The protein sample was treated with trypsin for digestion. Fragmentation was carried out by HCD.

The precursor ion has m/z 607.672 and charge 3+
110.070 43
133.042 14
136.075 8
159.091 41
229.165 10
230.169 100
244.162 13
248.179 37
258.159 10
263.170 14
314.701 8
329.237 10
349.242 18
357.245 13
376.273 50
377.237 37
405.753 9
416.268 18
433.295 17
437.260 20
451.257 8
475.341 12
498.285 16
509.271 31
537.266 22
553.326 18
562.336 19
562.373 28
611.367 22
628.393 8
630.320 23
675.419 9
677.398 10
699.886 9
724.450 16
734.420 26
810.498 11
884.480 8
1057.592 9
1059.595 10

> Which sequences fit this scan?
[TMT6plex]-RELIC[Carbamidomethyl]WGDSVK[TMT6plex]
Chance of being right: 99%

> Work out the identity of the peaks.
y1 376.273; y2 475.341; y3 562.373; y4 677.398; y5 734.420; b2²⁺ 258.159; b3 628.393; b3²⁺ 314.701; b5²⁺ 451.257; b8²⁺ 630.320; b2-NH3 498.285; b3-NH3 611.367; b4-NH3 724.450; b5-NH3 884.480; imm. C(cam) 133.042; imm. W 159.091; whole tag 230.169